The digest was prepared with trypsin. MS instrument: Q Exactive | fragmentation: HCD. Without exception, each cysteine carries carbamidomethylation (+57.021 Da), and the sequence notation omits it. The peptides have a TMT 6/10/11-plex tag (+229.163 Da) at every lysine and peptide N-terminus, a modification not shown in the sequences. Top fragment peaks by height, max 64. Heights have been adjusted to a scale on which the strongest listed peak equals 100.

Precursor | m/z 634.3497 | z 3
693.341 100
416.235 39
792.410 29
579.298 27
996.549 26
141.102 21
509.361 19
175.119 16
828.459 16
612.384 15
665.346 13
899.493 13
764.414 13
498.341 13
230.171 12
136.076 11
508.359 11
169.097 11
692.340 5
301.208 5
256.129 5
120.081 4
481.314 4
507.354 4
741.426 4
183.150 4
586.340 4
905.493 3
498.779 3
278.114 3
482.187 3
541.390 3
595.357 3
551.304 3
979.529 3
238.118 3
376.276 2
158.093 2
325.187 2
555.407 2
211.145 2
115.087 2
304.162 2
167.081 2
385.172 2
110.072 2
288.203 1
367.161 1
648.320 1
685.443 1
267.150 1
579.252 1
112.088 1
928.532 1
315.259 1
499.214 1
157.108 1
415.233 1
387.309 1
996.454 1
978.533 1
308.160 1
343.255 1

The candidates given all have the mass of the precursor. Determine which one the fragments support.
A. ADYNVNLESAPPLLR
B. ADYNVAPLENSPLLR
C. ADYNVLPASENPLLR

The answer is C. Match counts for b and y ions: 8 for A, 9 for B and 15 for C.

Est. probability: 0.99
Explained peaks: 112.088 (immonium R-NH3) | 136.076 (immonium Y) | 141.102 (int(PA-CO)) | 157.108 (y1-H2O) | 158.093 (y1-NH3) | 169.097 (int(PA)) | 175.119 (y1) | 183.150 (int(LP-CO)) | 211.145 (int(LP)) | 230.171 (intact tag) | 238.118 (int(PAS-H2O)) | 256.129 (int(PAS)) | 278.114 (int(YN)) | 288.203 (y2) | 301.208 (b1) | 325.187 (int(NPL)) | 385.172 (int(PASE)) | 416.235 (b2) | 481.314 (y4-NH3) | 498.341 (y4) | 498.779 (y9²⁺) | 499.214 (int(PASEN)) | 551.304 (a3) | 579.298 (b3) | 595.357 (y5-NH3) | 612.384 (y5) | 665.346 (a4) | 693.341 (b4) | 741.426 (y6) | 764.414 (a5) | 792.410 (b5) | 828.459 (y7) | 899.493 (y8) | 905.493 (b6) | 978.533 (y9-H2O) | 979.529 (y9-NH3) | 996.549 (y9)